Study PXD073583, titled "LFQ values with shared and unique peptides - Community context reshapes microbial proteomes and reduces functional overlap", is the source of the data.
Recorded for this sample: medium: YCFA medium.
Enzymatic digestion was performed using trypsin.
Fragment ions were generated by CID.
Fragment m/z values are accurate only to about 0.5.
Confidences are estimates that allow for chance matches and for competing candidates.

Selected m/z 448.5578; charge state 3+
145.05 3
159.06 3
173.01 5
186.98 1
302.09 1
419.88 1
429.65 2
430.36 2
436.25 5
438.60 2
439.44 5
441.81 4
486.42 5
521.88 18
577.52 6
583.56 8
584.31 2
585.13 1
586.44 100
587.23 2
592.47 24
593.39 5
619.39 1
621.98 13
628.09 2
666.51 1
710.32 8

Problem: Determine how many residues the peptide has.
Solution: Length: 11 residues.

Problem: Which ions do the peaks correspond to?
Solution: 429.65 -> y6(2+) | 521.88 -> y8(2+) | 586.44 -> y9(2+) | 621.98 -> y10(2+) | 173.01 -> b2 | 145.05 -> a2

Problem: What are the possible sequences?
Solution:
- TAEALYYDNKR | confident

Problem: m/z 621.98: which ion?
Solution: At m/z 621.98: y10(2+), corresponding to the last 10 residues (AEALYYDNKR), charge 2+.

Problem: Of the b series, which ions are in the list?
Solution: b2.

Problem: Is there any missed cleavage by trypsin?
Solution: 1, namely after K10.

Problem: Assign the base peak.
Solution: The peak at m/z 586.44 is y9(2+): the last 9 residues (EALYYDNKR), charge 2+.